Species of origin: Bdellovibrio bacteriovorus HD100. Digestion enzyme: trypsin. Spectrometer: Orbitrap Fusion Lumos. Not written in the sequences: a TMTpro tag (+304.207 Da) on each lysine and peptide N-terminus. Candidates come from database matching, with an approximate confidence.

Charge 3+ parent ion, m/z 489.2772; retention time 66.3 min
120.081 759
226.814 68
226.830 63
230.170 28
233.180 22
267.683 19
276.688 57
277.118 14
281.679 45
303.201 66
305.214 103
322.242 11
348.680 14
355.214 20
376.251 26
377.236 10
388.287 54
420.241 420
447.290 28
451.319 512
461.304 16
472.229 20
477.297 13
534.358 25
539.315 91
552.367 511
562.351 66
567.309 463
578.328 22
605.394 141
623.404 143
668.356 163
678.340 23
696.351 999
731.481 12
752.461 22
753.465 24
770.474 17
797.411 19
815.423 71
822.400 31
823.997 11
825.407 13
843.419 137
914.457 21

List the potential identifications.
DFEFATK - confident

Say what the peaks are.
y(1) (451.319), y(2) (552.367), y(2)²⁺ (276.688), y(3) (623.404), y(4) (770.474), b(1) (420.241), b(2) (567.309), b(3) (696.351), b(4) (843.419), b(5) (914.457), y(2)-H2O (534.358), y(2)-H2O²⁺ (267.683), y(3)-H2O (605.394), y(3)-H2O²⁺ (303.201), y(4)-H2O (752.461), b(3)-H2O (678.340), b(4)-H2O (825.407), a(2) (539.315), a(3) (668.356), a(4) (815.423), internal FE (277.118), imm. F (120.081), intact tag (305.214)

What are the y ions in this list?
y1, y2, y3 and y4.